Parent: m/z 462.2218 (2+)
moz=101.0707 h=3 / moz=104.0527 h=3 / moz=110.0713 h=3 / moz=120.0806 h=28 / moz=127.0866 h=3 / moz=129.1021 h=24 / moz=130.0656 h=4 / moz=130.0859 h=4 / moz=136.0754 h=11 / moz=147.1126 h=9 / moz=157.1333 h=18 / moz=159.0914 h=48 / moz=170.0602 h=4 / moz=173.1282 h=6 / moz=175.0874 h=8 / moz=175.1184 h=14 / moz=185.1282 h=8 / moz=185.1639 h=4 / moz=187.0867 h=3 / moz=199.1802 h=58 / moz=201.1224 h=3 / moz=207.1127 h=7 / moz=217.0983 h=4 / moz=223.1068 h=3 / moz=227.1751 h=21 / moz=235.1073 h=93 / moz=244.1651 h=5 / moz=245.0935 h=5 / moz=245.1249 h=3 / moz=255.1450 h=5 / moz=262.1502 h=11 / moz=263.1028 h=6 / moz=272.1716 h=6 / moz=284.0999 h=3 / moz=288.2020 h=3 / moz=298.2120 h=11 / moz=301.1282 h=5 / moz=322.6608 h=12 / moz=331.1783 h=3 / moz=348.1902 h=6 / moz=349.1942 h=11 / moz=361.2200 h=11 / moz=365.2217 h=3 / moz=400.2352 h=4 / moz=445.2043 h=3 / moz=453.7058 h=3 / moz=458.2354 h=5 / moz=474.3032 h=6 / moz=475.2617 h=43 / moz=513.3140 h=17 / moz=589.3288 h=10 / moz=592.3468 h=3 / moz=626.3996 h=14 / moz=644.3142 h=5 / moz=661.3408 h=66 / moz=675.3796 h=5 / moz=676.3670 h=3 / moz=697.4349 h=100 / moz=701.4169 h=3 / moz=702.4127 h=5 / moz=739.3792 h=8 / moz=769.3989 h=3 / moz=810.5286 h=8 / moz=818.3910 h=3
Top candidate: DFWNVSR [secure, 99%]
Elemental formula: C42H58N12O12; Calculated mass: 922.4297 Da; Precursor mass error: -0.7 ppm; Intensity explained: 44%; Bond coverage: 5 of 6; Measured neutral mass: 922.429 Da; Order taken from the database: D1-F2
Assignments:
moz=101.0707 h=3 id=unassigned / moz=104.0527 h=3 id=unassigned / moz=110.0713 h=3 id=unassigned / moz=120.0806 h=28 id=F immonium / moz=127.0866 h=3 id=unassigned / moz=129.1021 h=24 id=unassigned / moz=130.0656 h=4 id=unassigned / moz=130.0859 h=4 id=unassigned / moz=136.0754 h=11 id=unassigned / moz=147.1126 h=9 id=unassigned / moz=157.1333 h=18 id=unassigned / moz=159.0914 h=48 id=W immonium / moz=170.0602 h=4 id=unassigned / moz=173.1282 h=6 id=unassigned / moz=175.0874 h=8 id=unassigned / moz=175.1184 h=14 id=y1 / moz=185.1282 h=8 id=unassigned / moz=185.1639 h=4 id=unassigned / moz=187.0867 h=3 id=unassigned / moz=199.1802 h=58 id=unassigned / moz=201.1224 h=3 id=unassigned / moz=207.1127 h=7 id=unassigned / moz=217.0983 h=4 id=unassigned / moz=223.1068 h=3 id=unassigned / moz=227.1751 h=21 id=unassigned / moz=235.1073 h=93 id=a2 / moz=244.1651 h=5 id=unassigned / moz=245.0935 h=5 id=b2-H2O / moz=245.1249 h=3 id=y2-NH3 / moz=255.1450 h=5 id=unassigned / moz=262.1502 h=11 id=y2 / moz=263.1028 h=6 id=b2 / moz=272.1716 h=6 id=unassigned / moz=284.0999 h=3 id=unassigned / moz=288.2020 h=3 id=unassigned / moz=298.2120 h=11 id=unassigned / moz=301.1282 h=5 id=int WN / moz=322.6608 h=12 id=y5-NH3++ / moz=331.1783 h=3 id=y5++ / moz=348.1902 h=6 id=unassigned / moz=349.1942 h=11 id=unassigned / moz=361.2200 h=11 id=y3 / moz=365.2217 h=3 id=unassigned / moz=400.2352 h=4 id=unassigned / moz=445.2043 h=3 id=unassigned / moz=453.7058 h=3 id=p-NH3++ / moz=458.2354 h=5 id=y4-NH3 / moz=474.3032 h=6 id=unassigned / moz=475.2617 h=43 id=y4 / moz=513.3140 h=17 id=unassigned / moz=589.3288 h=10 id=unassigned / moz=592.3468 h=3 id=unassigned / moz=626.3996 h=14 id=unassigned / moz=644.3142 h=5 id=y5-NH3 / moz=661.3408 h=66 id=y5 / moz=675.3796 h=5 id=unassigned / moz=676.3670 h=3 id=unassigned / moz=697.4349 h=100 id=unassigned / moz=701.4169 h=3 id=unassigned / moz=702.4127 h=5 id=unassigned / moz=739.3792 h=8 id=unassigned / moz=769.3989 h=3 id=unassigned / moz=810.5286 h=8 id=unassigned / moz=818.3910 h=3 id=unassigned
Probable co-eluting peptide: IIAILQPR, 2+, precursor 462.30. Ions: b2 227.18, y2 272.17, b3 298.21, y4 513.31, y5 626.40, y6 697.43

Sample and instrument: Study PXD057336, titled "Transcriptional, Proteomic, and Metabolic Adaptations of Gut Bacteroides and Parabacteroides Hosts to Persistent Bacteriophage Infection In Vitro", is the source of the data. Digested with trypsin. Peptides were fragmented with HCD and the spectra were recorded on Orbitrap Exploris 480.